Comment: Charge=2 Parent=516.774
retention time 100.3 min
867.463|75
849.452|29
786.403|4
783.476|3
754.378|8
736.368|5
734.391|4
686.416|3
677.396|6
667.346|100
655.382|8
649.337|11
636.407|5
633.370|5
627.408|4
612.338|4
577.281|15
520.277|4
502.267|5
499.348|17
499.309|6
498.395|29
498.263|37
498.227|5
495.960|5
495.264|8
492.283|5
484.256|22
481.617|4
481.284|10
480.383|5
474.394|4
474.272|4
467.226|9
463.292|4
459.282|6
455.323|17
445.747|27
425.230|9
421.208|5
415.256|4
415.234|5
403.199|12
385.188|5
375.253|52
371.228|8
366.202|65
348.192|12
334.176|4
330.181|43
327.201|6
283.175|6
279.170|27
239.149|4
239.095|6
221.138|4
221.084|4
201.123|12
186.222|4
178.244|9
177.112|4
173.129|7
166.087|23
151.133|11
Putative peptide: FVSSVFSLF
Match probability: 99%
Modified residues: none
Calculated mass: 1031.5328 Da
Intensity explained: 49%
Cleavages seen: 7 of 8
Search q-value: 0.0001
Species: Homo sapiens
Residues whose order the peaks leave open: F1-V2
Assigned peaks:
| m/z | ion |
|---|---|
| 166.087 | y1 |
| 173.129 | int(SL-CO) |
| 201.123 | int(SL) |
| 279.170 | y2 |
| 334.176 | b3 |
| 348.192 | y3-H2O |
| 366.202 | y3 |
| 403.199 | b4-H2O |
| 421.208 | b4 |
| 492.283 | a5 |
| 495.264 | y4-H2O |
| 502.267 | b5-H2O |
| 520.277 | b5 |
| 612.338 | y5 |
| 649.337 | b6-H2O |
| 667.346 | b6 |
| 736.368 | b7-H2O |
| 754.378 | b7 |
| 786.403 | y7 |
| 849.452 | b8-H2O |
| 867.463 | b8 |

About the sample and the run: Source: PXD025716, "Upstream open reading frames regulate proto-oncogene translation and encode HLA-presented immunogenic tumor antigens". The sample under study is from Homo sapiens. Proteolytic digestion was not part of the sample preparation. Which fragmentation method? CID.